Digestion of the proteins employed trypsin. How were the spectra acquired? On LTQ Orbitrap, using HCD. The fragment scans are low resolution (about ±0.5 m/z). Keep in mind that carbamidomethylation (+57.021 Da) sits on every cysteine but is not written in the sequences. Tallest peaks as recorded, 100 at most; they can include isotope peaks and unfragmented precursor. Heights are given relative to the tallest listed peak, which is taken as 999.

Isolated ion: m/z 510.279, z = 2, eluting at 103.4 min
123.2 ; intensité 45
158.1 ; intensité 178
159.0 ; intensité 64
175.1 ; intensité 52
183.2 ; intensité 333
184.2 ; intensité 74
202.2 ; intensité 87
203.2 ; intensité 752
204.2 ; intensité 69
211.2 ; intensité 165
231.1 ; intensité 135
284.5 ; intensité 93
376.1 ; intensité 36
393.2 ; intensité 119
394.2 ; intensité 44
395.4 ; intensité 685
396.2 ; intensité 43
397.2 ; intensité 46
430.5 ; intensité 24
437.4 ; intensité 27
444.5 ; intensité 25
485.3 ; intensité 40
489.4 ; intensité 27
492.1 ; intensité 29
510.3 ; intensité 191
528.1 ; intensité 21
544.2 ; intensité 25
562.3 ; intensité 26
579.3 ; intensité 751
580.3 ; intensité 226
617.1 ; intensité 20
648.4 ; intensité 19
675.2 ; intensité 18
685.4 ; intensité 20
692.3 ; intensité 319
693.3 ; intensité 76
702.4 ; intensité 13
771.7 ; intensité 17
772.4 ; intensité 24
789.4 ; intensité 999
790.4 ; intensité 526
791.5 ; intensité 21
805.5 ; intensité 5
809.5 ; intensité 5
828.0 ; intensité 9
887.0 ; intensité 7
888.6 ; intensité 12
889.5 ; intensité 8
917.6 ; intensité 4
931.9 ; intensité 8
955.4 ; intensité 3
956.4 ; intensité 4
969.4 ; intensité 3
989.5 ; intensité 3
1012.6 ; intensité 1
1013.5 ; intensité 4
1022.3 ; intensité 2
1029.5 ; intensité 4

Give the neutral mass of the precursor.
Neutral mass = 2 × (m/z − 1.00728) = 1018.543 Da.

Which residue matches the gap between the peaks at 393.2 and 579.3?
Here the gap is 186.1, a match for tryptophan (W) with its residue mass of 186.1.

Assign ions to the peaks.
175.1 (y1 +R), 393.2 (y3 +FA), 579.3 (y4 +W), 692.3 (y5 +L), 789.4 (y6 +P), 395.4 (y6++), 231.1 (b2 +MV), 158.1 (y1-NH3), 376.1 (y3-NH3), 562.3 (y4-NH3), 772.4 (y6-NH3), 203.2 (a2), 394.2 (y3 isotope), 580.3 (y4 isotope), 693.3 (y5 isotope), 790.4 (y6 isotope)

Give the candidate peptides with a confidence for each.
MVPLWFAR
Chance of being right: 99%